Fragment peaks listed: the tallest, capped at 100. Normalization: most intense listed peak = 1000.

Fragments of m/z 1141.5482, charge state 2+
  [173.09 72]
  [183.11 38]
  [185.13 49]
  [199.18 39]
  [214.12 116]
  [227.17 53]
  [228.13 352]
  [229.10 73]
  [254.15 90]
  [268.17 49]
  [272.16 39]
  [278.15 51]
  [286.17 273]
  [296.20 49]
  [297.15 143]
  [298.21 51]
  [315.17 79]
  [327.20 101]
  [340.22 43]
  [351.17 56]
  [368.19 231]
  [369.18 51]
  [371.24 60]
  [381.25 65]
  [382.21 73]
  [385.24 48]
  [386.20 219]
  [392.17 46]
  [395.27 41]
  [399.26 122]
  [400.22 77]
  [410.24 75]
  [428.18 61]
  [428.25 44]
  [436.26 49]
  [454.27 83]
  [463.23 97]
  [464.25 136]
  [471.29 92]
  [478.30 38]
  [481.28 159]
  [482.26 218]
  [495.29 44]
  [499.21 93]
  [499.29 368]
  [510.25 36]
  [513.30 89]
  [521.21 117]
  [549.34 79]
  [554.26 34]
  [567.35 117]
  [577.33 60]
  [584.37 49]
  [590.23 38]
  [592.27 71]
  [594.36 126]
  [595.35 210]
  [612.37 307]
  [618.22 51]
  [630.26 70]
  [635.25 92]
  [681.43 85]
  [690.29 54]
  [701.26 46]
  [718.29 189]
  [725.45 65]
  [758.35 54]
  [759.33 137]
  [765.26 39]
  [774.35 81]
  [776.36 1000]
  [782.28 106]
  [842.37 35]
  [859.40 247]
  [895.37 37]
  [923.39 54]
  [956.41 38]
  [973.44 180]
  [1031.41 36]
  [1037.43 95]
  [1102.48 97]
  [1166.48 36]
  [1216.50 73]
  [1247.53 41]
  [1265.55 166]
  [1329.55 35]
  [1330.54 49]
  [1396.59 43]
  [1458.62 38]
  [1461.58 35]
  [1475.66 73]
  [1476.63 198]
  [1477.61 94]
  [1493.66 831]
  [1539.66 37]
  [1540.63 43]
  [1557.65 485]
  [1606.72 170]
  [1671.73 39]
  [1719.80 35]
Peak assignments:
| m/z | ion |
|---|---|
| 278.15 | y2 +MK |
| 463.23 | y4 +NA |
| 592.27 | y5 +E |
| 776.36 | y7 +PS |
| 923.39 | y8 +M[+15.9949] |
| 1037.43 | y9 +N |
| 1166.48 | y10 +E |
| 1329.55 | y11 +Y |
| 1557.65 | y13 +PM |
| 228.13 | b2 +IN |
| 327.20 | b3 +V |
| 428.25 | b4 +T |
| 499.29 | b5 +A |
| 612.37 | b6 +L |
| 725.45 | b7 +L |
| 758.35 | y7-H2O |
| 759.33 | y7-NH3 |
| 859.40 | y8-CH4SO |
| 973.44 | y9-CH4SO |
| 1102.48 | y10-CH4SO |
| 1265.55 | y11-CH4SO |
| 1606.72 | y14-CH4SO |
| 1719.80 | y15-CH4SO |
| 410.24 | b4-H2O |
| 481.28 | b5-H2O |
| 482.26 | b5-NH3 |
| 594.36 | b6-H2O |
| 595.35 | b6-NH3 |
| 471.29 | a5 |
| 584.37 | a6 |
| 254.15 | internal-VTA-H2O |
| 268.17 | internal-TAL-H2O |
| 272.16 | internal-VTA |
| 286.17 | internal-TAL |
| 297.15 | internal-NVT-H2O |
| 298.21 | internal-ALL |
| 315.17 | internal-NVT |
| 385.24 | internal-VTAL |
| 386.20 | internal-NVTA |
| 392.17 | internal-PMY |
| 395.27 | internal-ALLP |
| 399.26 | internal-TALL |
| 428.18 | internal-PSEN |
| 499.21 | internal-PSENA |
| 521.21 | internal-PMYE |
| 630.26 | internal-PSENAM |
| 635.25 | internal-PMYEN |
| 782.28 | internal-PMYENM[+15.9949] |
| 1330.54 | y11 isotope |
Candidate: INVTALLPMYENM[+15.9949]PSENAMK - 0.99
Bonds covered: 14 of 19; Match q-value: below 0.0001; From protein: Cytosol aminopeptidase (g.14109, A0A1B6FE83); Observed mass: 2281.082 Da; Residues whose order the peaks leave open: I1-N2, P8-M9, P14-S15, N17-A18, M19-K20

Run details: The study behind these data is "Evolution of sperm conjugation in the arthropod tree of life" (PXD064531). Recorded for this sample: organism: Cuerna striata; material: spermatostyles (pooled from several males); extract: SDS-PAGE gel slice, in-gel tryptic digest; fraction: gel slice 2. The peptides come from proteins digested with trypsin. Instrument for these spectra: Orbitrap Fusion Lumos.